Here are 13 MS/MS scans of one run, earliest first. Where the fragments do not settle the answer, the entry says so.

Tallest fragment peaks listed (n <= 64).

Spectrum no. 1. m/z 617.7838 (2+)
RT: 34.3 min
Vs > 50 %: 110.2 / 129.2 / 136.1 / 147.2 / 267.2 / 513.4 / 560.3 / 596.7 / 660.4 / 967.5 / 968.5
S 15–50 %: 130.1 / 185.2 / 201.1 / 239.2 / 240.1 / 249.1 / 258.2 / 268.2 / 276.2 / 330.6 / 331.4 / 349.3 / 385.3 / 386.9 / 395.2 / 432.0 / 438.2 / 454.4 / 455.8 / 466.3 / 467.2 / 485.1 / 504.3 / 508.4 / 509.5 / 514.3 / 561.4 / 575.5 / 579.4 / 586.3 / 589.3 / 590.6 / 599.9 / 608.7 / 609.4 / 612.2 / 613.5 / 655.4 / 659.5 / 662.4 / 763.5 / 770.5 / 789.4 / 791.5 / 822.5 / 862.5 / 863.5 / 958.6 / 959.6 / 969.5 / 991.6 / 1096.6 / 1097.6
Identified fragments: [(147.2, "y1"), (276.2, "y2"), (508.4, "y4"), (655.4, "y5"), (967.5, "y8"), (1096.6, "y9"), (267.2, "b2"), (466.3, "b4"), (579.4, "b5"), (958.6, "b8"), (129.2, "y1-H2O"), (249.1, "b2-H2O"), (239.2, "a2"), (438.2, "a4"), (608.7, "parent-H2O++")]
Peptide: HEAQLFCEEK via the M+1 peak - 90%
Measured neutral mass: 1233.553 Da (M+1 peak)

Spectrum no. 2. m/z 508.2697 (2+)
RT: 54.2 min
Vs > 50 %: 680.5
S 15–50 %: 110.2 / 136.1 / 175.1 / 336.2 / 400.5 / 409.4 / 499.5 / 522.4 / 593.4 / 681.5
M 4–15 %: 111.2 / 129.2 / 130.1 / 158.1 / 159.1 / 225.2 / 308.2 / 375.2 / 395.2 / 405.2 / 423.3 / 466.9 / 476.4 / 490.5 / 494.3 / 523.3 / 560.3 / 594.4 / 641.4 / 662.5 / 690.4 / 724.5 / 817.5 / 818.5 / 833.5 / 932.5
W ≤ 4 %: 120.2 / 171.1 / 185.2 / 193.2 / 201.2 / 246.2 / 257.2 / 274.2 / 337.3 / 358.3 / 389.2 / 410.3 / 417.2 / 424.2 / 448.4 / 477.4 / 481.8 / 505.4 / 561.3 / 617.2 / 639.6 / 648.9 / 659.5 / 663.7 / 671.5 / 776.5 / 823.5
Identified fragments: [(175.1, "y1"), (274.2, "y2"), (375.2, "y3"), (522.4, "y4"), (593.4, "y5"), (680.5, "y6"), (817.5, "y7"), (409.4, "y7++"), (336.2, "b3"), (423.3, "b4"), (494.3, "b5"), (641.4, "b6"), (257.2, "y2-NH3"), (358.3, "y3-NH3"), (505.4, "y4-NH3"), (400.5, "y7-H2O++"), (405.2, "b4-H2O"), (724.5, "b7-H2O"), (823.5, "b8-H2O"), (171.1, "a2"), (308.2, "a3"), (499.5, "parent-H2O++"), (110.2, "imm(H)"), (120.2, "imm(F)"), (424.2, "b4 isotope"), (523.3, "y4 isotope"), (594.4, "y5 isotope"), (681.5, "y6 isotope"), (818.5, "y7 isotope")]
Peptide: [+27.9949]-GLHSAFTVR - 80%
Measured neutral mass: 1014.525 Da

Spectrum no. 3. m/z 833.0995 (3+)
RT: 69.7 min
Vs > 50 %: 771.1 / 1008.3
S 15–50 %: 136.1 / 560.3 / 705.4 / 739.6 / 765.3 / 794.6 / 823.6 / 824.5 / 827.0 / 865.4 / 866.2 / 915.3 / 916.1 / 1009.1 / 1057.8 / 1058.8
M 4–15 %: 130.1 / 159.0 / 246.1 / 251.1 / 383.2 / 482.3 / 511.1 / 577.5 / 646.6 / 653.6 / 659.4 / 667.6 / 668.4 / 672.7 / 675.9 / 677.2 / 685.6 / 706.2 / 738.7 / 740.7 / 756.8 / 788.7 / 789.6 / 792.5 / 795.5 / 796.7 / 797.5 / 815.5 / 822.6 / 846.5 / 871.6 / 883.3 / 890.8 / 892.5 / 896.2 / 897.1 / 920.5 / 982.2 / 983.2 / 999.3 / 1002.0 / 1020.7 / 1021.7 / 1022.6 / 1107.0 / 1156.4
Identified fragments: [(685.6, "y6"), (883.3, "y8"), (1020.7, "y9"), (646.6, "y11++"), (739.6, "y13++"), (577.5, "y15+++"), (915.3, "y16++"), (1008.3, "y17++"), (1057.8, "y18++"), (1107.0, "y19++"), (771.1, "y20+++"), (383.2, "b4"), (482.3, "b5"), (668.4, "b6"), (738.7, "b13++ or y19+++"), (827.0, "parent-H2O+++")]
Peptide: DAPVVWVHDGERDHPTIALVNR via the M+1 peak - 99%
Measured neutral mass: 2496.277 Da (M+1 peak)

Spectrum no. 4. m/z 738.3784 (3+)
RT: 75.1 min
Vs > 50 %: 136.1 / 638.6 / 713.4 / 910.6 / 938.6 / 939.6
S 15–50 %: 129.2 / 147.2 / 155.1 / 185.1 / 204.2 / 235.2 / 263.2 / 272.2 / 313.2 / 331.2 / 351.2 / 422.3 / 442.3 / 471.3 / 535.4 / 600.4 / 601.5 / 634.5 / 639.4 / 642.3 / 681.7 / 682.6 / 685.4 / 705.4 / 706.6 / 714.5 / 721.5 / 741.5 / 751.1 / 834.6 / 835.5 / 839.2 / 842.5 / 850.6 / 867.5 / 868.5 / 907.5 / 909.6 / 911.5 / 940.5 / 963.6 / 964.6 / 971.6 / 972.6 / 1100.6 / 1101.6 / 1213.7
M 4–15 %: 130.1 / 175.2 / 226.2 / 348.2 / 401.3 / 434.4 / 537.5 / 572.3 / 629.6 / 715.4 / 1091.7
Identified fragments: [(147.2, "y1"), (204.2, "y2"), (351.2, "y3"), (422.3, "y4"), (535.4, "y5"), (634.5, "y6"), (705.4, "y7"), (834.6, "y8"), (963.6, "y9"), (1091.7, "y10"), (638.6, "y12++"), (751.1, "y15++"), (471.3, "b4"), (600.4, "b5"), (713.4, "b6"), (867.5, "b8"), (434.4, "b8++"), (938.6, "b9"), (681.7, "b13-H2O++"), (572.3, "a5"), (685.4, "a6"), (910.6, "a9"), (129.2, "a1 or y1-H2O"), (714.5, "b6 isotope"), (835.5, "y8 isotope"), (868.5, "b8 isotope"), (939.6, "b9 isotope")]
Peptide: RQAN[+0.9840]ELPGAPSQEEAVIAFGK - 80% / RQ[+0.9840]ANELPGAPSQEEAVIAFGK - 20%
Too few site-determining ions to place the modification firmly.
Measured neutral mass: 2212.113 Da

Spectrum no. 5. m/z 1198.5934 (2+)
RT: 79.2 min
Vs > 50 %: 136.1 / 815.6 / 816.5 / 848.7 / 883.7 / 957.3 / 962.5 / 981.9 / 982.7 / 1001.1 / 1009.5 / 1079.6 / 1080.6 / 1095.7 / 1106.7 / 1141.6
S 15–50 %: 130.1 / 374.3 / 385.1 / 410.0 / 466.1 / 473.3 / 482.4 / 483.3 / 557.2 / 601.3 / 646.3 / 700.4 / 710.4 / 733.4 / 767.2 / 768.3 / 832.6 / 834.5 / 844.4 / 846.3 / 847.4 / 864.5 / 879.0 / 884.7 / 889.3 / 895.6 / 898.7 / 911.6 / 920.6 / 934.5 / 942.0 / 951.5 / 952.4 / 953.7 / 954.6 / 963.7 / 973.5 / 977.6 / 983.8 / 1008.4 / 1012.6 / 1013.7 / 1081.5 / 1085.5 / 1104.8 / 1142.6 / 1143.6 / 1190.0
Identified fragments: nothing assigned
Peptide: unassigned
Measured neutral mass: 2395.172 Da

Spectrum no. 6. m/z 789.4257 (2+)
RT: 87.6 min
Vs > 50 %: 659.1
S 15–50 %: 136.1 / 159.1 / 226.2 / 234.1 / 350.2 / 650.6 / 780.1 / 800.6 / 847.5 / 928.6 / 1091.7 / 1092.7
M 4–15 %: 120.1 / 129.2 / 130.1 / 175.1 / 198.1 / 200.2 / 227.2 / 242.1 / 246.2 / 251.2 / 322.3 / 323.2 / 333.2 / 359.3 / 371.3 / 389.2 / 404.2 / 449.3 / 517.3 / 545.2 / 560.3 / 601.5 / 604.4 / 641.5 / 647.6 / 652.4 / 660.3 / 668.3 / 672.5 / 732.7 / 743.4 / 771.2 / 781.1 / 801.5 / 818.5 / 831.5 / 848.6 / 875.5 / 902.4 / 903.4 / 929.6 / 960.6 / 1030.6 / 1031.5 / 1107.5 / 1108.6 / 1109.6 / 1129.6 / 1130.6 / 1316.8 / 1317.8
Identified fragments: [(175.1, "y1"), (246.2, "y2"), (672.5, "y6"), (743.4, "y7"), (800.6, "y8"), (928.6, "y9"), (1091.7, "y10"), (1316.8, "y12"), (659.1, "y12++"), (732.7, "y13++"), (818.5, "b7-NH3"), (234.1, "a2"), (359.3, "y3 or b3"), (120.1, "imm(F)"), (136.1, "imm(Y)"), (801.5, "y8 isotope"), (929.6, "y9 isotope"), (1092.7, "y10 isotope"), (1317.8, "y12 isotope")]
Peptide: NFPQYQGASILLAR - 99%
Precursor error: +0.4 ppm
Measured neutral mass: 1576.837 Da

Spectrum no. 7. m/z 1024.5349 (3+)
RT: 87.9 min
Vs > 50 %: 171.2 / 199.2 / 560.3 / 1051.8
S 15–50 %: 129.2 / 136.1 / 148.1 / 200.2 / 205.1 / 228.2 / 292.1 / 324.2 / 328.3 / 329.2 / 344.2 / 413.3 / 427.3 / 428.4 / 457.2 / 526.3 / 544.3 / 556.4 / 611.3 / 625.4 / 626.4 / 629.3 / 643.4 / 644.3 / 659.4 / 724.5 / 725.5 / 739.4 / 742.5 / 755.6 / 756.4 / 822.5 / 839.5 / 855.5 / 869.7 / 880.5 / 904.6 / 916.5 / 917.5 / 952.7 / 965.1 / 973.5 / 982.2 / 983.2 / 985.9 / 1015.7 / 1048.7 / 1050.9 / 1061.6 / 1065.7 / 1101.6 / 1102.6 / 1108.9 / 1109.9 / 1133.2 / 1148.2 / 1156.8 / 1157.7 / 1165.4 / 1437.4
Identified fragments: [(148.1, "y1"), (205.1, "y2"), (292.1, "y3"), (916.5, "y9"), (1101.6, "y11"), (1050.9, "y20++"), (1108.9, "y21++"), (739.4, "y21+++"), (1165.4, "y22++"), (199.2, "b2"), (427.3, "b4"), (556.4, "b5"), (643.4, "b6"), (742.5, "b7"), (855.5, "b8"), (171.2, "a2"), (136.1, "imm(Y)"), (917.5, "y9 isotope"), (1102.6, "y11 isotope")]
Peptide: VVIDESVIDGQSKPLLIYGKPEAQQASGE via the M+1 peak - 45% / VVIDESVIDGQ[+0.9840]SKPLLIYGKPEAQQASGE - 30%
A deamidated peptide is hard to tell from a heavier isotope of the unmodified one.
Measured neutral mass: 3070.583 Da (M+1 peak)

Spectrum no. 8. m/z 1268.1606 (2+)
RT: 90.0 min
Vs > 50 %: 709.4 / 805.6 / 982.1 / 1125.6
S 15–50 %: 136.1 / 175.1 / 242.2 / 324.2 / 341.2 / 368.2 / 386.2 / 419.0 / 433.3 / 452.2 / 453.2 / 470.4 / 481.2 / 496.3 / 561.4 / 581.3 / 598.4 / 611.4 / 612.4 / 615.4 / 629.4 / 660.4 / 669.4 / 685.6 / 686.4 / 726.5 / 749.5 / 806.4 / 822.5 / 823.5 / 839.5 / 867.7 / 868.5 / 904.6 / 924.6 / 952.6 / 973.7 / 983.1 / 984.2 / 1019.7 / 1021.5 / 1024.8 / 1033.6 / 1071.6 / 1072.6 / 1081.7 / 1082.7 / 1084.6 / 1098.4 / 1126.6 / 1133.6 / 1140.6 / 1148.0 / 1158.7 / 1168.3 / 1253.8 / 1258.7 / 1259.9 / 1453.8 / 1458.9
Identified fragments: [(175.1, "y1"), (433.3, "y3"), (561.4, "y4"), (660.4, "y5"), (823.5, "y6"), (1125.6, "y10"), (1453.8, "y13"), (242.2, "b2"), (341.2, "b3"), (470.4, "b4"), (598.4, "b5"), (726.5, "b6"), (839.5, "b7"), (952.6, "b8"), (1081.7, "b9"), (324.2, "b3-NH3"), (452.2, "b4-H2O"), (453.2, "b4-NH3"), (581.3, "b5-NH3"), (709.4, "b6-NH3"), (822.5, "b7-NH3"), (1140.6, "a10"), (924.6, "y7 or a8"), (1253.8, "y11 or a11"), (1258.7, "parent-H2O++"), (136.1, "imm(Y)"), (1082.7, "b9 isotope"), (1126.6, "y10 isotope")]
Peptide: QLVEQQILESIQGSGTYVKEER via the M+1 peak - 99%
Measured neutral mass: 2534.307 Da (M+1 peak)

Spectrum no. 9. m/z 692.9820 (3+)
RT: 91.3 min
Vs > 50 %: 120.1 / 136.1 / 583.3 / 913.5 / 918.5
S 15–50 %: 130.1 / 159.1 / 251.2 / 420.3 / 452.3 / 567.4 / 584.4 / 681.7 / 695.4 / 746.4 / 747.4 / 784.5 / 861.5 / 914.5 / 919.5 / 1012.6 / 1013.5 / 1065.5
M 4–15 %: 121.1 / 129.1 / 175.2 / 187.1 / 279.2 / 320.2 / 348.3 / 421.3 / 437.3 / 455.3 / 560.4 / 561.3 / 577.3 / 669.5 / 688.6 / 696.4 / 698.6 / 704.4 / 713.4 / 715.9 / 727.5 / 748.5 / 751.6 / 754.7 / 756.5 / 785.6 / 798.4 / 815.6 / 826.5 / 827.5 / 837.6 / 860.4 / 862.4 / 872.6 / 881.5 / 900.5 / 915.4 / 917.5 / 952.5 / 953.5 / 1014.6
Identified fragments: [(175.2, "y1"), (420.3, "y4"), (583.3, "y5"), (746.4, "y6"), (861.5, "y7"), (918.5, "y8"), (1065.5, "y9"), (751.6, "y13++"), (872.6, "y15++"), (187.1, "b2"), (713.4, "b6"), (784.5, "b7"), (913.5, "b8"), (1012.6, "b9"), (900.5, "y8-H2O"), (695.4, "b6-H2O"), (159.1, "a2"), (756.5, "a7"), (120.1, "imm(F)"), (136.1, "imm(Y)"), (421.3, "y4 isotope"), (584.4, "y5 isotope"), (696.4, "b6-H2O isotope"), (747.4, "y6 isotope"), (785.6, "b7 isotope"), (862.4, "y7 isotope"), (914.5, "b8 isotope"), (919.5, "y8 isotope"), (1013.5, "b9 isotope")]
Peptide: DAFLEHAEVFGN[+0.9840]YYGTSR - 95%
Precursor error: +0.8 ppm
Measured neutral mass: 2075.924 Da

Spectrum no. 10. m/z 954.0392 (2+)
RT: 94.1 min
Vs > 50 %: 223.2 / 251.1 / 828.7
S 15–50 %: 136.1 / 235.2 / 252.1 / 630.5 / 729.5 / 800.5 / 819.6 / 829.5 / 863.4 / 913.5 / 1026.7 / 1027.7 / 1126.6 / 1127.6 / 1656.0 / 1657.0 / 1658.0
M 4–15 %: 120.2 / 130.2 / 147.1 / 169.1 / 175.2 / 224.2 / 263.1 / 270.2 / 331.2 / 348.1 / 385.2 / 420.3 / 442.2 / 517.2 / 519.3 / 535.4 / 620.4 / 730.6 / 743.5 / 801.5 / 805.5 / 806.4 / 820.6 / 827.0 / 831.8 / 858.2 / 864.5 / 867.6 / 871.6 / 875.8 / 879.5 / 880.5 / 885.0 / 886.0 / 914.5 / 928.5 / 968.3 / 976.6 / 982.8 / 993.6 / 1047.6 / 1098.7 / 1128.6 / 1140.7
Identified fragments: [(175.2, "y1"), (729.5, "y7"), (800.5, "y8"), (913.5, "y9"), (1026.7, "y10"), (1656.0, "y16"), (828.7, "y16++"), (885.0, "y17++"), (251.1, "b2"), (348.1, "b3"), (880.5, "b8"), (993.6, "b9"), (819.6, "y16-H2O++"), (535.4, "b5-NH3"), (863.4, "b8-NH3"), (976.6, "b9-NH3"), (223.2, "a2"), (120.2, "imm(F)"), (730.6, "y7 isotope"), (914.5, "y9 isotope"), (1027.7, "y10 isotope")]
Peptide: HIPGFSQILLAGNLAQAR via the M+1 peak - 90%
Measured neutral mass: 1906.064 Da (M+1 peak)

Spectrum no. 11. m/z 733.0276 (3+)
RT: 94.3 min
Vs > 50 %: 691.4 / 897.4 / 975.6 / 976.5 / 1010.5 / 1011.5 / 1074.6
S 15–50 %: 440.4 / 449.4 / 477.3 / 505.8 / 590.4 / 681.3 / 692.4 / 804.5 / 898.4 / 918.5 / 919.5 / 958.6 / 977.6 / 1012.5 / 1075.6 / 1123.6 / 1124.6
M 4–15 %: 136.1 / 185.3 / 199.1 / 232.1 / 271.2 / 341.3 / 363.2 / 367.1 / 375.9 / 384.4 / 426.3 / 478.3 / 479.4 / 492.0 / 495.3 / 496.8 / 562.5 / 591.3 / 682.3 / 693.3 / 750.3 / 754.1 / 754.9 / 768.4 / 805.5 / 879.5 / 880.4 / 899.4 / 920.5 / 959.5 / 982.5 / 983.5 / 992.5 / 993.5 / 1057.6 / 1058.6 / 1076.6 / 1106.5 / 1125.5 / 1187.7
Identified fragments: [(232.1, "y2"), (363.2, "y3"), (477.3, "y4"), (590.4, "y5"), (691.4, "y6"), (804.5, "y7"), (918.5, "y8"), (975.6, "y9"), (1074.6, "y10"), (1187.7, "y11"), (367.1, "b3"), (495.3, "b4"), (681.3, "b6"), (341.3, "b6++"), (768.4, "b7"), (897.4, "b8"), (449.4, "b8++"), (1010.5, "b9"), (505.8, "b9++"), (1123.6, "b10"), (562.5, "b10++"), (754.1, "b14++"), (958.6, "y9-NH3"), (1057.6, "y10-NH3"), (750.3, "b7-H2O"), (879.5, "b8-H2O"), (992.5, "b9-H2O"), (993.5, "b9-NH3"), (1106.5, "b10-NH3"), (982.5, "a9"), (591.3, "y5 isotope"), (682.3, "b6 isotope"), (692.4, "y6 isotope"), (805.5, "y7 isotope"), (898.4, "b8 isotope"), (919.5, "y8 isotope"), (959.5, "y9-NH3 isotope"), (976.5, "y9 isotope"), (1011.5, "b9 isotope"), (1058.6, "y10-NH3 isotope"), (1075.6, "y10 isotope"), (1124.6, "b10 isotope")]
Peptide: HN[+0.9840]NQGESELIVGNLTLNMGR - 65% / HNN[+0.9840]QGESELIVGNLTLNMGR - 30%
Too few site-determining ions to place the modification firmly.
Measured neutral mass: 2196.061 Da

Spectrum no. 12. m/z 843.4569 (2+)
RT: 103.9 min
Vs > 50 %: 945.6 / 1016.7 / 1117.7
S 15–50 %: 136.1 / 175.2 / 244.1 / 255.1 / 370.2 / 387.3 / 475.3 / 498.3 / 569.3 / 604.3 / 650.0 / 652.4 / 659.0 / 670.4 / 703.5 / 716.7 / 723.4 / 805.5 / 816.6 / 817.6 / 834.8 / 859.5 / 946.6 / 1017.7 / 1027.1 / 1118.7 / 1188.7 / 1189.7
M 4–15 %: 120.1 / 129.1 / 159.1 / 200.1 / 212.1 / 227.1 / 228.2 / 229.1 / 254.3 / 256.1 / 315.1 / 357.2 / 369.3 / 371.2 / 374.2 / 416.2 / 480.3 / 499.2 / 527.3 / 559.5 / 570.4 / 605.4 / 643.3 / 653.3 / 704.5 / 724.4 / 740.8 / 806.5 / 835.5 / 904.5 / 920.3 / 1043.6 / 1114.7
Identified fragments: [(175.2, "y1"), (374.2, "y3"), (475.3, "y4"), (604.3, "y5"), (703.5, "y6"), (816.6, "y7"), (945.6, "y8"), (1016.7, "y9"), (1117.7, "y10"), (559.5, "y10++"), (1188.7, "y11"), (659.0, "y12++"), (716.7, "y13++"), (255.1, "b2"), (370.2, "b3"), (498.3, "b4"), (569.3, "b5"), (670.4, "b6"), (357.2, "y3-NH3"), (480.3, "b4-H2O"), (652.4, "b6-H2O"), (723.4, "b7-H2O"), (227.1, "a2"), (834.8, "parent-H2O++"), (371.2, "b3 isotope"), (499.2, "b4 isotope"), (570.4, "b5 isotope"), (605.4, "y5 isotope"), (653.3, "b6-H2O isotope"), (704.5, "y6 isotope"), (817.6, "y7 isotope"), (946.6, "y8 isotope"), (1017.7, "y9 isotope"), (1118.7, "y10 isotope"), (1189.7, "y11 isotope")]
Peptide: [+27.9949]-LIDQATAEIVETAKR - 85%
Precursor error: -0.2 ppm
Measured neutral mass: 1684.899 Da

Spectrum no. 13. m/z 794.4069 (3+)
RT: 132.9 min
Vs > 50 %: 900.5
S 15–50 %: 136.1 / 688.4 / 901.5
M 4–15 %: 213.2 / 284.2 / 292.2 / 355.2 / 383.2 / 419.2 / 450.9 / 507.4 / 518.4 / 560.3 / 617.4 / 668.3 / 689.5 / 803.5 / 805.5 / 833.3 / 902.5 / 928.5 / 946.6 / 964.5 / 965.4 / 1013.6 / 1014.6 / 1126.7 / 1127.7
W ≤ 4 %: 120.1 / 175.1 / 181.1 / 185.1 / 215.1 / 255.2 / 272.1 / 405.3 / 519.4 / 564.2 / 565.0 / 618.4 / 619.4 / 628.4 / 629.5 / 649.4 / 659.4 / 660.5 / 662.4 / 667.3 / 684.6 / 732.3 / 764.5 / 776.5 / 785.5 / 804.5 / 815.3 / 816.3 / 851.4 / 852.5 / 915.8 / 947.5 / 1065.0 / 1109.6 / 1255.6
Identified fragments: [(175.1, "y1"), (272.1, "y2"), (419.2, "y3"), (518.4, "y4"), (617.4, "y5"), (688.4, "y6"), (803.5, "y7"), (900.5, "y8"), (450.9, "y8++"), (1013.6, "y9"), (507.4, "y9++"), (1126.7, "y10"), (215.1, "b2"), (649.4, "b6"), (764.5, "b7"), (851.4, "b8"), (964.5, "b9"), (1255.6, "b11"), (255.2, "y2-NH3"), (785.5, "y7-H2O"), (833.3, "b8-H2O"), (946.6, "b9-H2O"), (1109.6, "b10-H2O"), (405.3, "a4"), (120.1, "imm(F)"), (136.1, "imm(Y)"), (519.4, "y4 isotope"), (689.5, "y6 isotope"), (804.5, "y7 isotope"), (901.5, "y8 isotope"), (965.4, "b9 isotope"), (1014.6, "y9 isotope")]
Peptide: LTMSTDN[+0.9840]SIYQLLPDAVVFPR - 95%
Precursor error: +0.2 ppm
Measured neutral mass: 2380.199 Da

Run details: The sample was digested using trypsin. Tandem mass spectra were obtained on Orbitrap Fusion by means of HCD fragmentation. MS2 resolution: low (0.5 m/z tolerance).